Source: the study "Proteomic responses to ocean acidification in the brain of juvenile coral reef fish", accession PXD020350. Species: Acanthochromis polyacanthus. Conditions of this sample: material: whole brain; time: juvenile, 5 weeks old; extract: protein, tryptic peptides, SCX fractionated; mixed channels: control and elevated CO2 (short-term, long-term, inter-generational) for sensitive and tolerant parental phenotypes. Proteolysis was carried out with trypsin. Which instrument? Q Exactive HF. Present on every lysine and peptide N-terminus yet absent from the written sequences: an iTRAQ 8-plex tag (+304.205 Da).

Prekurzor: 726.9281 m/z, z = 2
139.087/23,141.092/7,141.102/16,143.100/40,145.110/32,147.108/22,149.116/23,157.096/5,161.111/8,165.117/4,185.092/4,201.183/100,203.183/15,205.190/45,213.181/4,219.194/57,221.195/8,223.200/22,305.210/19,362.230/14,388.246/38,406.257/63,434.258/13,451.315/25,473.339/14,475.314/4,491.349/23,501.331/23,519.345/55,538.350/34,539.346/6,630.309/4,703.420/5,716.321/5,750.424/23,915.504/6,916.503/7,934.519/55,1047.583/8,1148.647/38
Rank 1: TLPSPDSK - near certain, 99%
Modifications: only the fixed ones; Theoretical neutral mass: 1451.8445 Da; Error: -2.0 ppm; Share of listed intensity explained: 38%; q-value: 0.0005; Measured neutral mass: 1451.842 Da; Stretches of unproven order: P3-S4, P5-D6
Annotation:
b1+	406.257
y6+	934.519
b2+	519.345
y2+	538.350
y1+	451.315
b2-H2O+	501.331
a2+	491.349
y4+	750.424
whole tag	305.210
y7+	1047.583
y6-H2O+	916.503
b6+	915.504
b4+	703.420